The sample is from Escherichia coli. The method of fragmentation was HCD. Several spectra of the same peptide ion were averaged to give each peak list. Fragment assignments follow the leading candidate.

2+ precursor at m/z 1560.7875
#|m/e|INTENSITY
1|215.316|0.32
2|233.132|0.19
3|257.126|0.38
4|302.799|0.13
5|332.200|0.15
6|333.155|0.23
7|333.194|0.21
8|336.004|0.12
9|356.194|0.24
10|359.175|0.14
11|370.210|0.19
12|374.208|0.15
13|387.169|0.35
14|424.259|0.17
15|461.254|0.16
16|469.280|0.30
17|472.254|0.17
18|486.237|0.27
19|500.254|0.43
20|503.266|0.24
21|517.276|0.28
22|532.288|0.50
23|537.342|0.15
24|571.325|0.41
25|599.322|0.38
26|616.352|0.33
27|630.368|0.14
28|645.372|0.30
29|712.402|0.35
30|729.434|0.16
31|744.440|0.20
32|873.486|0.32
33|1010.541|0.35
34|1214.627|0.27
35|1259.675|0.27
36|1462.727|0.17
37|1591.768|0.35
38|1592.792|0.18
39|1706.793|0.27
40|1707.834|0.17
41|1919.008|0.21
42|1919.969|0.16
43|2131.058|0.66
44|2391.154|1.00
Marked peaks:
333.194 → y3 +TGR
461.254 → y4 +Q
532.288 → y5 +A
645.372 → y6 +I
744.440 → y7 +V
873.486 → y8 +E
1010.541 → y9 +H
1214.627 → y11 +GF
1462.727 → y13 +TF
1591.768 → y14 +E
1706.793 → y15 +D
1919.008 → y17 +VL
2131.058 → y19 +PD
2391.154 → y21 +PY
599.322 → b6-H2O
712.402 → b7-H2O
332.200 → internal AFL
374.208 → internal LPY
1592.792 → y14 13C
Interpretation: IVAN(deam)AFLPYPDVLDETFGFHEVIAQTGR (prob. 99%)
Chemical formula: C145H214N34O43
Monoisotopic mass: 3119.5604 Da
Backbone bonds with an ion: 14 of 27
Species: Escherichia coli
Residues whose order the peaks leave open: I1-L7, P8-Y9, P10-D11, V12-L13, T16-F17, G18-F19, T26-R28